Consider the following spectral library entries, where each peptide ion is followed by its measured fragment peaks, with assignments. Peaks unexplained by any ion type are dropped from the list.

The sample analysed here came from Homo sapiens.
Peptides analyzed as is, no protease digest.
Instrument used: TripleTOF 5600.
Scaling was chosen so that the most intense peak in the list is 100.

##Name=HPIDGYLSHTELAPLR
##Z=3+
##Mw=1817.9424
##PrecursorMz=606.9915
(110.072,100) imm(H);(136.076,20) imm(Y);(235.116,48) b2;(326.174,11) int. PID;(330.189,15) b3-H2O
(368.229,10) y3-NH3;(385.253,13) y3;(445.204,10) b4-H2O;(456.292,16) y4;(460.252,12) y8-NH3^2
(546.253,11) int. PIDGY;(561.309,15) y15^3;(569.371,42) y5;(600.988,52) parent-H2O^3;(601.315,13) parent-NH3^3
(659.337,11) int. PIDGYL;(683.325,9) b6;(698.414,26) y6;(778.406,11) b7-H2O;(792.929,13) y14^2
(799.468,45) y7;(865.415,21) b8-H2O;(883.431,9) b8;(918.523,21) y8-H2O;(936.532,19) y8
(1005.552,8) y9-H2O;(1023.568,30) y9;(1103.545,8) b10-H2O;(1136.651,16) y10;(1356.732,24) y12
(1471.781,50) y13;(1584.830,12) y14;(1681.888,44) y15
How sure: 99%

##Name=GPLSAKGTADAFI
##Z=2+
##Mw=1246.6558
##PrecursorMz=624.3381
(120.080,100) imm(F);(127.085,24) a2;(132.101,17) y1;(155.078,22) b2;(268.159,9) b3
(279.170,36) y2;(408.223,12) b5-H2O;(476.246,10) b11-H2O^2;(485.252,7) b11^2;(554.335,10) b6
(558.785,13) b12^2;(615.339,8) parent-H2O^2;(783.456,9) b9;(893.485,8) y9;(898.456,14) b10
(951.497,15) b11-H2O;(969.499,9) b11;(1116.572,6) b12
How sure: 99%